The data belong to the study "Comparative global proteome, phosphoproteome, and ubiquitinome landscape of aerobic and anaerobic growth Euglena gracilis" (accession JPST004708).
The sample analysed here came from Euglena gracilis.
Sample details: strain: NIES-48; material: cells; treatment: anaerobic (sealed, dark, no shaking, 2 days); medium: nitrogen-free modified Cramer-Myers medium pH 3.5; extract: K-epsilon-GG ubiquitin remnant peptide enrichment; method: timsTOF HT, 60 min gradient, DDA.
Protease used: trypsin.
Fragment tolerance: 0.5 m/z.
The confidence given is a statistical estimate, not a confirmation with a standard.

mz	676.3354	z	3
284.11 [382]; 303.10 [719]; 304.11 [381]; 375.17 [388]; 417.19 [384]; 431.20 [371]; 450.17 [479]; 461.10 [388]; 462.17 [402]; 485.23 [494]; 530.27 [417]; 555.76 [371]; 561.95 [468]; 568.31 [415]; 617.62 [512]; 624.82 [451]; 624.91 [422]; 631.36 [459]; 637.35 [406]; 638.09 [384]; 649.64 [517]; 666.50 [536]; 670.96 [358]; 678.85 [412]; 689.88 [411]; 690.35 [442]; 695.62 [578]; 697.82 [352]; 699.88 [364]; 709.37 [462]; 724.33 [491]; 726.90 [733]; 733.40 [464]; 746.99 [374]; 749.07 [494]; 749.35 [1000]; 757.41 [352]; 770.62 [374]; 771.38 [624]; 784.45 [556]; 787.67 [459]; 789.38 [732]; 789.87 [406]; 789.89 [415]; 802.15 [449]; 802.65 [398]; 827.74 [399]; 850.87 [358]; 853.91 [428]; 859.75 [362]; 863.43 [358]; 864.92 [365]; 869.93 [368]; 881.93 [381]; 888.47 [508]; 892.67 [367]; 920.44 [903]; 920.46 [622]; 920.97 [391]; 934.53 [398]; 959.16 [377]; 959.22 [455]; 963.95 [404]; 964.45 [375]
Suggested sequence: TSNFLGLHFFNPVQMM[Oxidation]K
Match confidence: 45%
Competing matches: TSNFLGLHFFNPVQM[Oxidation]MK 40%; other 15%
The site of the modification is ambiguous.
Protein: 3-hydroxyacyl-CoA dehydrogenase (Q84T13)
Protein positions: 160-176
Ion assignments, taking the likeliest candidate: y6 = 749.35 | y15++ = 920.44 | y13++ = 789.38 | b3 = 303.10 | b4 = 450.17 | b7 = 733.40 | b14++ = 802.15 | y16++ = 963.95 | y7 = 863.43